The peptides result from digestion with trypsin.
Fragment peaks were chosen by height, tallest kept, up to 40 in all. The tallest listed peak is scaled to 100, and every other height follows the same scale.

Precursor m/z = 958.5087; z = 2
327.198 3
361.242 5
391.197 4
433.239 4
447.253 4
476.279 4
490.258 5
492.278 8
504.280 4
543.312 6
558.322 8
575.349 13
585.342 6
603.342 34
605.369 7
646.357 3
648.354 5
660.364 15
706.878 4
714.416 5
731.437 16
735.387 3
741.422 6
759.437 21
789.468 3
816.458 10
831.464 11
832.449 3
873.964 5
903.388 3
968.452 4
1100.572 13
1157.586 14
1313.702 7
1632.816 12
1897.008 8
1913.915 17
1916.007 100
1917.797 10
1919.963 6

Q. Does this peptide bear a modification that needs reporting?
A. None to report.

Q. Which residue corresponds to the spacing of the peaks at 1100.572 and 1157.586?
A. The peaks are 57.014 apart, matching glycine (G) with residue mass 57.021.

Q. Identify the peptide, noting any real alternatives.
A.
  GILYGVGVGPGDPELMTLK - 99%

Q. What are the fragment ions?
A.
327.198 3 ?
361.242 5 y3
391.197 4 ?
433.239 4 ?
447.253 4 b4
476.279 4 ?
490.258 5 ?
492.278 8 y4
504.280 4 b5
543.312 6 ?
558.322 8 ?
575.349 13 a6
585.342 6 b6-H2O
603.342 34 b6
605.369 7 y5
646.357 3 ?
648.354 5 ?
660.364 15 b7
706.878 4 y14²⁺
714.416 5 ?
731.437 16 a8
735.387 3 y15²⁺
741.422 6 b8-H2O
759.437 21 b8
789.468 3 ?
816.458 10 b9
831.464 11 y7
832.449 3 ?
873.964 5 ?
903.388 3 ?
968.452 4 ?
1100.572 13 y10
1157.586 14 y11
1313.702 7 y13
1632.816 12 y16
1897.008 8 ?
1913.915 17 ?
1916.007 100 parent
1917.797 10 ?
1919.963 6 ?

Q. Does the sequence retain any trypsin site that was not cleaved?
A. Zero.